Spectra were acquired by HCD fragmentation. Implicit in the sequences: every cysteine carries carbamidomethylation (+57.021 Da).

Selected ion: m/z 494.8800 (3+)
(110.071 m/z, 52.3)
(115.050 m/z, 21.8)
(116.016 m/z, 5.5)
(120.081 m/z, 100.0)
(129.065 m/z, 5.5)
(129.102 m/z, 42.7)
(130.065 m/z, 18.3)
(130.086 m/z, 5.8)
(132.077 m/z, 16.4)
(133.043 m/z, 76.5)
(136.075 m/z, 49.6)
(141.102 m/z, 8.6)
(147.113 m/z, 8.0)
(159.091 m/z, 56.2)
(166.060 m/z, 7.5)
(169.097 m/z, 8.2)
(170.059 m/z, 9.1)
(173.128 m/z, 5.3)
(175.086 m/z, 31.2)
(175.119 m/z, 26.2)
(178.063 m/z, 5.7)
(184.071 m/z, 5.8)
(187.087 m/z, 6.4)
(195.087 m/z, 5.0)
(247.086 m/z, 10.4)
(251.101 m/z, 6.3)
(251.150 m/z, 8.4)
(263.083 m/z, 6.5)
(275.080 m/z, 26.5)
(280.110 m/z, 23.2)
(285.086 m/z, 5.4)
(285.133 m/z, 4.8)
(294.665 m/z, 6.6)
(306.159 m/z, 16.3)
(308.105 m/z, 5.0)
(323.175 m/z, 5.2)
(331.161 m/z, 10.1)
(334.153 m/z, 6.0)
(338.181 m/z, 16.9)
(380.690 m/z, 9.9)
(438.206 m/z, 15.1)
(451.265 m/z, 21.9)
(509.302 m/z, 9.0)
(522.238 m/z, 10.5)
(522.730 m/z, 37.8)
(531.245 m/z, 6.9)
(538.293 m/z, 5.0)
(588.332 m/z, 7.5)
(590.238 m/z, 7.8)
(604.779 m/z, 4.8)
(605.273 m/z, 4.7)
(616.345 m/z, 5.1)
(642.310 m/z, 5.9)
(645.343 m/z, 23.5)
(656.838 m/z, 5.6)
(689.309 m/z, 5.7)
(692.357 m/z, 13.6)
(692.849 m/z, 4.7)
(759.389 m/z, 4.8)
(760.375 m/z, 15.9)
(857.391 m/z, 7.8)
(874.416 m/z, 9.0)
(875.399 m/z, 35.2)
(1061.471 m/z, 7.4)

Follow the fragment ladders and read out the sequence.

Precursor (3+) at m/z 494.8800: neutral mass 1481.618 Da.

The y-ion series, read from the C-terminus, with a start of 19.018 (water plus a proton):
y1 175.119: +156.101 = R
y2 338.181: +163.062 = Y
y3 451.265: +113.084 = L/I
y4 588.332: +137.067 = H
y5 645.343: +57.011 = G
y6 760.375: +115.032 = tentatively D
y7 875.399: +115.024 = D
y8 1061.471: +186.072 = W
From the last y ion up to MH+: 421.15 = an unassigned stretch

b series, reading in from the N-terminus, initial value a proton (1.007):
b ion 115.050: +114.043 = tentatively N, or G + G
b ion 275.080: +160.030 = C(+57.02)

Given the precursor mass, the b ion at 275.080 and the y ion at 1061.471 break bonds that are 147.08 apart: F

Combined: (114.043 Da)CFWD(115.032 Da)GHLYR. These steps give only the mass of each gap. Any L could be I.

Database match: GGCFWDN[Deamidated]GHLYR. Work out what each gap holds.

GG weighs 114.043, for the gap of 114.043.
N[Deamidated] weighs 115.027, for the gap of 115.032.
Calculated mass 1481.615 Da; observed 1481.618 Da.

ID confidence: confident
Annotated peaks: immonium H 110.07, b_2 115.05, immonium F 120.08, immonium C(cam) 133.04, immonium Y 136.08, immonium W 159.09, y_1 175.12, internal GH 195.09, a_3 247.09, internal HL 251.15, b_3 275.08, internal CF-28 280.11, y_4^2+ 294.67, internal FW-28 306.16, internal CF 308.11, y_5^2+ 323.18, internal FW 334.15, y_2 338.18, y_6^2+ 380.69, y_7^2+ 438.21, y_3 451.27, y_8-18^2+ 522.24, y_8-17^2+ 522.73, y_8^2+ 531.25, y_4 588.33, y_9^2+ 604.78, y_5 645.34, y_6 760.38, y_7-18 857.39, y_7 875.40, y_8 1061.47